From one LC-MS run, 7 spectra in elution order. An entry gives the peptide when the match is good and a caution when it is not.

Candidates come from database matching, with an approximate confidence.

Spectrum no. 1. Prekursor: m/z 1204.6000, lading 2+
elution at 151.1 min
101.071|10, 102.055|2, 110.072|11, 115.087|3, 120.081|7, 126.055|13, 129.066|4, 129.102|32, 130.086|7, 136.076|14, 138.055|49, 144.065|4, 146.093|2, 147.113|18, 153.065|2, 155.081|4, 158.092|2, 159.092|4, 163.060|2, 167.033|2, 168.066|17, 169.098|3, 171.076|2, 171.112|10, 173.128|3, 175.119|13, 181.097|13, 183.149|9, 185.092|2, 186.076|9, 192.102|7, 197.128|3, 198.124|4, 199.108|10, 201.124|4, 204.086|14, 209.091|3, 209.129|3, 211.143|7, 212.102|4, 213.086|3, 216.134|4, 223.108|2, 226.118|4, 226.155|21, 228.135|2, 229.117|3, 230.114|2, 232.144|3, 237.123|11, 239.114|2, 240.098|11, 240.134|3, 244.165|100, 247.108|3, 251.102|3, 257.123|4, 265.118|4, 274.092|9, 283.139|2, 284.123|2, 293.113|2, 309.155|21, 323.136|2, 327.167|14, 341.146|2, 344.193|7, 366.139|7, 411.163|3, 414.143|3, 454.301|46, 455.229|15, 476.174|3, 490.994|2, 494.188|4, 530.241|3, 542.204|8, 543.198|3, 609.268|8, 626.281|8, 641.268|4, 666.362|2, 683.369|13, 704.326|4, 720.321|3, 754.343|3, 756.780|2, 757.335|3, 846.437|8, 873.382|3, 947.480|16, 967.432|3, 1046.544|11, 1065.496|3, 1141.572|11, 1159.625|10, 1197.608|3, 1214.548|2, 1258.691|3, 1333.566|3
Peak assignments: 101.071 Q immonium; 129.102 y1-H2O+; 130.086 y1-NH3+; 136.076 Y immonium; 147.113 y1+; 226.155 y2-H2O+; 237.123 a2+; 244.165 y2+; 247.108 b2-H2O+; 265.118 b2+; 309.155 internal PTQ-H2O; 327.167 internal PTQ; 454.301 y4+; 683.369 y7+; 846.437 y8+; 873.382 b8-NH3+; 947.480 y9+; 1046.544 y10+; 1159.625 y11+; 1258.691 y12+
Peptide candidates:
1. YTPTQQGNMQVLVTYGGDPIPK as its M+1 isotope	0.35
2. YTPTQQ[Deamidated]GNMQVLVTYGGDPIPK	0.25
3. YTPTQ[Deamidated]QGNMQVLVTYGGDPIPK	0.20
4. something else	0.20

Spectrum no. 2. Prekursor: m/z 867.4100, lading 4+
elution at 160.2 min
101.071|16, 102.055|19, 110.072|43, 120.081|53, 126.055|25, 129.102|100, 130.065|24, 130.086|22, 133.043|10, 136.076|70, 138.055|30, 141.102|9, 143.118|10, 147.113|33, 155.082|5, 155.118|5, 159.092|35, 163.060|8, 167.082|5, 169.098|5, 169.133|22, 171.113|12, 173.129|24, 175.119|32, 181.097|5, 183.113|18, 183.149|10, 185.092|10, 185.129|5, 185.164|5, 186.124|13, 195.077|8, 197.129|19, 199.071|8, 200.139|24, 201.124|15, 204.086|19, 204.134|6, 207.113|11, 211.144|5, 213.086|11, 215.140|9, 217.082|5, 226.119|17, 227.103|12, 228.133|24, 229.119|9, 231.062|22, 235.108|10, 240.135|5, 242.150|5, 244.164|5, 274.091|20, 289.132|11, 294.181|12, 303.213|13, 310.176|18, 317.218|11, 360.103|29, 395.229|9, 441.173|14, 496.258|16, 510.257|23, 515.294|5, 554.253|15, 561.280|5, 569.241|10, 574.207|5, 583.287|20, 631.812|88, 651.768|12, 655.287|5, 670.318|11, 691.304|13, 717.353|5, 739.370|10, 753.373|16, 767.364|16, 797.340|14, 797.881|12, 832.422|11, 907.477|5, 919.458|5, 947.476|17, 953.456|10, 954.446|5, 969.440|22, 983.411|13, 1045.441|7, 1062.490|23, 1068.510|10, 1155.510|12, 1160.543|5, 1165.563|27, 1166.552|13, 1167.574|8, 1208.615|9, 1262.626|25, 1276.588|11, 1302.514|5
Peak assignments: 102.055 E immonium; 110.072 H immonium; 129.102 y1-H2O+; 130.086 y1-NH3+; 133.043 C(cam) immonium; 136.076 Y immonium; 147.113 y1+; 159.092 W immonium; 294.181 internal VPP; 310.176 y2+; 395.229 internal PPVT; 441.173 b4+; 496.258 y3+; 510.257 internal PPVTD; 554.253 b5+; 569.241 b11-H2O++; 583.287 y9++; 631.812 y10++; 651.768 b12++; 670.318 internal PVTDWA; 753.373 y5+; 797.340 b7+; 969.440 y7+; 983.411 b9+; 1068.510 y8+; 1155.510 b11+; 1165.563 y9+; 1262.626 y10+; 1302.514 b12+
Peptide candidates:
1. SSEHINEGETAM[Oxidation]LVC[Carbamidomethyl]KSESVPPVTDWAWYK	0.90

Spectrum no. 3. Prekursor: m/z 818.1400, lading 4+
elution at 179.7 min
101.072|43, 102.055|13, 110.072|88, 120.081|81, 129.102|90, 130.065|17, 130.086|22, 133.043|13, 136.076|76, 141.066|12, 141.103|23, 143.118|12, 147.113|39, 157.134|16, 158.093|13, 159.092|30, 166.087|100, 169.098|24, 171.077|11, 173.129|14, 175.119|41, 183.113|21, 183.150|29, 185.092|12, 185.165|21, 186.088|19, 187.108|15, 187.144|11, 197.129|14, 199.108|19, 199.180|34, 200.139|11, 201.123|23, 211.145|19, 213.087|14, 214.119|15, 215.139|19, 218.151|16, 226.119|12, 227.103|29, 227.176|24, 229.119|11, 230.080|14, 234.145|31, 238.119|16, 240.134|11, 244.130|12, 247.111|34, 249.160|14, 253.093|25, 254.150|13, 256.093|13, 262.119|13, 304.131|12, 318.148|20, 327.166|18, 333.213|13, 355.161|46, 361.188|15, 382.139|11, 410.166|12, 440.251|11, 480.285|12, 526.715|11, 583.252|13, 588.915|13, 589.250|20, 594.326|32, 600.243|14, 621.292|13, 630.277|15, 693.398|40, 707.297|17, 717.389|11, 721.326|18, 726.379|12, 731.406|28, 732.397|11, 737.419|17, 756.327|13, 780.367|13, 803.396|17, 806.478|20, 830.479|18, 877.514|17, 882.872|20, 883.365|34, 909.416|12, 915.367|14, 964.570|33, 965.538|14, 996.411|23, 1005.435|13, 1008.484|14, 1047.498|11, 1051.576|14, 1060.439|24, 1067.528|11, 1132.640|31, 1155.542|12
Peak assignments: 101.072 a1+; 102.055 E immonium; 110.072 H immonium; 120.081 F immonium; 129.102 y1-H2O+; 130.086 y1-NH3+; 133.043 C(cam) immonium; 147.113 y1+; 158.093 a2+; 186.088 b2+; 234.145 y2+; 256.093 b3-NH3+; 327.166 internal PASA; 333.213 y3+; 355.161 internal PEQ; 361.188 internal VNF; 382.139 internal EHD; 440.251 internal PASAI; 480.285 y4+; 526.715 b10-H2O++; 583.252 b11-H2O++; 594.326 y5+; 693.398 y6+; 806.478 y7+; 877.514 y8+; 882.872 b16-H2O++; 883.365 b16-NH3++; 915.367 b9-H2O+; 996.411 b18-NH3++; 1047.498 y29+++; 1060.439 b19-NH3++; 1132.640 y11+
Peptide candidates:
1. QGSATDNVC[Carbamidomethyl]HLFAEHDPEQPASAIVNFVSK as its M+1 isotope	0.90

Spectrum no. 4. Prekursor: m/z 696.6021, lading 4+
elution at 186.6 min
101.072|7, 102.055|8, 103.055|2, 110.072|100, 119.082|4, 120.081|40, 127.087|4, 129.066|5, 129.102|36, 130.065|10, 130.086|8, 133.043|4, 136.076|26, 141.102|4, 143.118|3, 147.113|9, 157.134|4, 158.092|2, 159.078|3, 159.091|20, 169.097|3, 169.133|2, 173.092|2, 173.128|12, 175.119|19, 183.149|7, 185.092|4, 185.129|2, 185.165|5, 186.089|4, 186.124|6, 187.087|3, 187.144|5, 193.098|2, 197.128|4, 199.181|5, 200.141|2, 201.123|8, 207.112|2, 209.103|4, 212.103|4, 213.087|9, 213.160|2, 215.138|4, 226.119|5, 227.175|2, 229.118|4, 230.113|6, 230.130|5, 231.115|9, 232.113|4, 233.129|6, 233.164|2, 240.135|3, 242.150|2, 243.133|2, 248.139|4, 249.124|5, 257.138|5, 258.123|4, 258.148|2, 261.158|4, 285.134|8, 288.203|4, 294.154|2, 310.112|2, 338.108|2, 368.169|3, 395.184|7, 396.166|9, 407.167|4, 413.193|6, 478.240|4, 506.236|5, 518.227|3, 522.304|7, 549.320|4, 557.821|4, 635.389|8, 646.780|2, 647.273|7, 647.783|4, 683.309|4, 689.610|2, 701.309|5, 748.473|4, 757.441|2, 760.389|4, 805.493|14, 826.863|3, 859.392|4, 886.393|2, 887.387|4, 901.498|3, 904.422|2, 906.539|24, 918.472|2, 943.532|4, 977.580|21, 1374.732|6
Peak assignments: 101.072 a1+; 110.072 H immonium; 120.081 F immonium; 136.076 Y immonium; 158.092 y1-NH3+; 159.078 internal TG; 159.091 W immonium; 169.133 internal VP-CO; 173.092 internal AT; 173.128 internal LS-CO; 175.119 y1+; 185.092 internal PD-CO; 197.128 internal VP; 199.181 internal LL-CO; 201.123 internal LS; 209.103 internal HA; 212.103 internal ATG-H2O; 213.087 internal PD; 227.175 internal LL; 230.113 internal ATG; 231.115 internal FT-H2O; 233.164 internal FI-CO; 248.139 a2+; 249.124 internal FT; 257.138 internal FH-CO; 258.123 b2-H2O+; 261.158 internal FI; 285.134 internal FH; 288.203 y2+; 294.154 internal HGV; 395.184 b3-H2O+; 396.166 b3-NH3+; 407.167 internal PDHG; 413.193 b3+; 506.236 internal PDHGV; 522.304 y4+; 557.821 y10++; 635.389 y5+; 646.780 b11-H2O++; 647.273 b11-NH3++; 701.309 b6-NH3+; 748.473 y6+; 805.493 y7+; 826.863 b14-NH3++; 886.393 b7-H2O+; 887.387 b7-NH3+; 906.539 y8+; 977.580 y9+
Peptide candidates:
1. QFHFTGWPDHGVPYHATGLLSFIR	0.99

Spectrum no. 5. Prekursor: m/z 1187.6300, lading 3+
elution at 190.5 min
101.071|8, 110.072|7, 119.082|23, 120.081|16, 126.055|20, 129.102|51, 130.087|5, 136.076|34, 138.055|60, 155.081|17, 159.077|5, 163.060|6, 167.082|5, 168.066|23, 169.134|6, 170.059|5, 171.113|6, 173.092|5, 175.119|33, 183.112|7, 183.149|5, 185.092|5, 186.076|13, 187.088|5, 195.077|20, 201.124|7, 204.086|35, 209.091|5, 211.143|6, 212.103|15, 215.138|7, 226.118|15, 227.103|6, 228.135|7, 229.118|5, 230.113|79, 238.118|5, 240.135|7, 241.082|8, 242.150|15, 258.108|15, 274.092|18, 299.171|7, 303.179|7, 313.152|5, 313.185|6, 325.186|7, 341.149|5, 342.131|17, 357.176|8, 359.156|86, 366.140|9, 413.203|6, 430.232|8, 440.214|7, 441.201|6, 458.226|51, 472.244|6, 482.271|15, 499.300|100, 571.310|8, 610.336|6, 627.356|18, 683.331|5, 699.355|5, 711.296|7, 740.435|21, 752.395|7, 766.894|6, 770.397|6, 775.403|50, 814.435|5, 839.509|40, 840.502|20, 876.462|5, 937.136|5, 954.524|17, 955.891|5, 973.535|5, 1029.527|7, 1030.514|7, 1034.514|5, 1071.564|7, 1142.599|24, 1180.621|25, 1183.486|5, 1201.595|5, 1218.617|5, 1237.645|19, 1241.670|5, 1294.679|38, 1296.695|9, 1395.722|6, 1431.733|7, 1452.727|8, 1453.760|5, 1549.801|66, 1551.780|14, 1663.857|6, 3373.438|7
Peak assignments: 101.071 Q immonium; 155.081 internal PG; 159.077 internal GT; 171.113 internal AV; 175.119 y1+; 183.149 internal LP-CO; 201.124 internal EV-CO; 209.091 internal PE-H2O; 211.143 internal LP; 212.103 b2-H2O+; 226.118 internal QP; 227.103 internal PE; 228.135 internal VQ; 229.118 internal EV; 230.113 b2+; 242.150 internal LQ; 258.108 internal QE; 299.171 internal QAV; 303.179 y2+; 313.152 internal PGTG; 313.185 internal LQA; 325.186 internal QPV; 341.149 b3-H2O+; 342.131 b3-NH3+; 357.176 internal QEV; 359.156 b3+; 430.232 a4+; 440.214 b4-H2O+; 441.201 b4-NH3+; 458.226 b4+; 482.271 y4-NH3+; 499.300 y4+; 571.310 b5+; 610.336 y5-NH3+; 627.356 y5+; 699.355 b6+; 740.435 y6+; 752.395 b7-H2O+; 766.894 y15-NH3++; 770.397 b7+; 775.403 y15++; 839.509 y7+; 876.462 b16-H2O++; 954.524 y8+; 1180.621 y10+; 1237.645 y11+; 1294.679 y12+; 1296.695 b12+; 1395.722 y13+; 1452.727 y14+; 1549.801 y15+
Peptide candidates:
1. TQEVLQAVAEKVKEESQLPGTGGPEDVLQPVQR as its M+1 isotope	0.90

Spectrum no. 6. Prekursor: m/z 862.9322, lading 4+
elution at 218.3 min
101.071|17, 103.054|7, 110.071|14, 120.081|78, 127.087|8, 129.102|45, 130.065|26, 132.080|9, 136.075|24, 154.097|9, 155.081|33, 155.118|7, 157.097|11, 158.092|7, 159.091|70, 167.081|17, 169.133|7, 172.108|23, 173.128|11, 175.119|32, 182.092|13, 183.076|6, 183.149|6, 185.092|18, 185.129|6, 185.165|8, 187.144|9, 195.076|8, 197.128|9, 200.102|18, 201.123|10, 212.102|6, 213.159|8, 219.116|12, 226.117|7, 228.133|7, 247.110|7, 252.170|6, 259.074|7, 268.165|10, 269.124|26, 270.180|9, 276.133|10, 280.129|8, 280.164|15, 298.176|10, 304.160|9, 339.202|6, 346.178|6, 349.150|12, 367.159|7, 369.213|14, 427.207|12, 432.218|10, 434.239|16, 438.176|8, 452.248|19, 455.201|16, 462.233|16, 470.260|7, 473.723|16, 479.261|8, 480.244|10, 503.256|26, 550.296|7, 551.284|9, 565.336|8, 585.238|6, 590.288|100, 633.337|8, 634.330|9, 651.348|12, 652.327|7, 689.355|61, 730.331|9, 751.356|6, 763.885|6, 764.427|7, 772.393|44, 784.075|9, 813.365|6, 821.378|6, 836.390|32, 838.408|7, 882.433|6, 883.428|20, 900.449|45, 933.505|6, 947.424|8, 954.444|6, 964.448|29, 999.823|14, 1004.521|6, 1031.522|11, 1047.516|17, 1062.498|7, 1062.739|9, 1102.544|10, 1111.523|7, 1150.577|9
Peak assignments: 101.071 a1+; 120.081 F immonium; 127.087 internal PG-CO; 155.081 internal PG; 157.097 internal PS-CO; 158.092 y1-NH3+; 159.091 W immonium; 167.081 internal PS-H2O; 172.108 a2+; 173.128 internal SI-CO; 175.119 y1+; 182.092 b2-H2O+; 183.076 b2-NH3+; 185.092 internal PS; 185.129 internal IA; 200.102 b2+; 201.123 internal SI; 219.116 internal M[Oxidation]V-CO; 228.133 internal LN; 247.110 internal M[Oxidation]V; 268.165 internal IPG; 269.124 internal PGN; 276.133 internal FQ; 280.129 b3-NH3+; 280.164 internal PSI-H2O; 298.176 internal PSI; 304.160 y2+; 367.159 b4-NH3+; 369.213 internal APSI; 432.218 y3+; 455.201 internal PGNW; 470.260 internal PSIAT; 473.723 y8-H2O++; 479.261 b5-H2O+; 480.244 b5-NH3+; 503.256 y4+; 550.296 b6-H2O+; 551.284 b6-NH3+; 590.288 y5+; 651.348 b7-H2O+; 652.327 b7-NH3+; 689.355 y6+; 730.331 internal PGNWFQ; 764.427 b8-H2O+; 772.393 y7-CH4SO+; 836.390 y7+; 900.449 y8-CH4SO+; 947.424 y8-NH3+; 964.448 y8+; 1047.516 y9-CH4SO+; 1111.523 y9+
Peptide candidates:
1. QAPSIATIGSTC[Carbamidomethyl]DLNLKIPGNWFQM[Oxidation]VSAQER	0.90

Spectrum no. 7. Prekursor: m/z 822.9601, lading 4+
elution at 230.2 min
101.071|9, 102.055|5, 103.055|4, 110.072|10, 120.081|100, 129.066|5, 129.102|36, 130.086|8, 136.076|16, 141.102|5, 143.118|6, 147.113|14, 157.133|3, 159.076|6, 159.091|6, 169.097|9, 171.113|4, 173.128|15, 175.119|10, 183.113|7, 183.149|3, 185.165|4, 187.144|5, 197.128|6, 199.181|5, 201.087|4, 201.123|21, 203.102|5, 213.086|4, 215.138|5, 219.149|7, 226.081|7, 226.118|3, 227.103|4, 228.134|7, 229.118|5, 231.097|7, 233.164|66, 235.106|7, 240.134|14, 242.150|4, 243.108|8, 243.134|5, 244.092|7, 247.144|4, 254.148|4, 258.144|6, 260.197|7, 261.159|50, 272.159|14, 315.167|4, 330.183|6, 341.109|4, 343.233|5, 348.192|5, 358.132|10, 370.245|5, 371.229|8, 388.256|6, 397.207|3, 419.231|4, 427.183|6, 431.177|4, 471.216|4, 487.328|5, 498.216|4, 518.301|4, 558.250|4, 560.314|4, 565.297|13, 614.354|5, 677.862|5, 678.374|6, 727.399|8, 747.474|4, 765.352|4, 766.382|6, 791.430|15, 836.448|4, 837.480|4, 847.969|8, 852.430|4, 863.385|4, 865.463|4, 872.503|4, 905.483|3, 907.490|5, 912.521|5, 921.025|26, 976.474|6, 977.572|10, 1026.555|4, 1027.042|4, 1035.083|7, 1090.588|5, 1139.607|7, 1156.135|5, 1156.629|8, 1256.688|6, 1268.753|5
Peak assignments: 101.071 Q immonium; 102.055 E immonium; 110.072 H immonium; 120.081 F immonium; 129.102 y1-H2O+; 130.086 y1-NH3+; 141.102 internal PA-CO; 143.118 internal GL-CO; 147.113 y1+; 159.076 internal TG; 169.097 internal PA; 171.113 internal GL; 173.128 internal VT-CO; 183.113 internal VT-H2O; 201.123 internal VT; 219.149 internal FV-CO; 228.134 internal LN; 229.118 internal DI; 233.164 a2+; 235.106 internal FS; 240.134 internal KE-H2O; 242.150 internal QI; 243.108 internal NQ; 244.092 internal QD; 247.144 internal FV; 254.148 internal TGL-H2O; 258.144 internal KE; 260.197 y2+; 261.159 b2+; 272.159 internal TGL; 315.167 internal SLN; 330.183 internal FVT-H2O; 348.192 internal FVT; 370.245 y3-H2O+; 371.229 y3-NH3+; 388.256 y3+; 397.207 internal DIPA; 419.231 internal TGLF; 487.328 y4+; 518.301 b5+; 614.354 y15+++; 747.474 y6+; 872.503 y14++; 912.521 y15-NH3++; 921.025 y15++; 977.572 y16++; 1026.555 y17-NH3++; 1035.083 y17++; 1090.588 y18-NH3++; 1156.135 y19++; 1156.629 y19++ 13C; 1268.753 y10+
Peptide candidates:
1. LFVTGLFSLNQDIPAFKEHLRDFLVQIK	0.90

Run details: The sample analysed here came from Homo sapiens. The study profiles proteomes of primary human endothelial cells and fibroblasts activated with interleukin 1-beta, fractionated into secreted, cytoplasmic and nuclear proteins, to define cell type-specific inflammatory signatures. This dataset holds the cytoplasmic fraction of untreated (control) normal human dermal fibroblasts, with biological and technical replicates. Digestion protease: trypsin. Fragmented using HCD.